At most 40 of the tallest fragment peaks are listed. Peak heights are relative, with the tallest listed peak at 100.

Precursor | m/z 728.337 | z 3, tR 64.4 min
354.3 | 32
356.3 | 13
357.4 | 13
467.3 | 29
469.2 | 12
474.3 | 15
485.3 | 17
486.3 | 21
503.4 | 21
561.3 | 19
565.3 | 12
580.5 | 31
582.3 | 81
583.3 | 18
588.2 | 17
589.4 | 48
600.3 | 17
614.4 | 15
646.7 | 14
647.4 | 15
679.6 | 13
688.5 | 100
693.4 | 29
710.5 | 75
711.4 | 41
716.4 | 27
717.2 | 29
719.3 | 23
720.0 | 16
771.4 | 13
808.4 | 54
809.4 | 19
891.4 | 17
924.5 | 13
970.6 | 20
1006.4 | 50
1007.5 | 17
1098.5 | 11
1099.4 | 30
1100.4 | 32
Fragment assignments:
588.2,y5
808.4,y7
589.4,y11++
646.7,y12++
891.4,b8
1006.4,b9
688.5,b13++
717.2,b14++
970.6,b18++
809.4,y7 iso1
1007.5,b9 iso1
Proposed sequence: (+42.01)-ASGNKYEVDPSNAGYDQTPK
Confidence in the match: 0.90
PTMs: acetylation on the N-terminus; Calculated mass: 2181.9815 Da; Bonds covered: 6 of 19; Observed mass: 2181.989 Da; Residues whose order the peaks leave open: A1-V8, P10-A13, D16-T18, P19-K20

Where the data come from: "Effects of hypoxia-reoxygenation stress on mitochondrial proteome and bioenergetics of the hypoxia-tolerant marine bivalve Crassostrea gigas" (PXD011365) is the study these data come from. The sample was prepared from Magallana gigas. The sample: material: gill mitochondria; extract: phosphoprotein-enriched mitochondrial proteins. The protein sample was treated with trypsin for digestion. Fragmentation | CID. The fragment scans are low resolution (about ±0.5 m/z).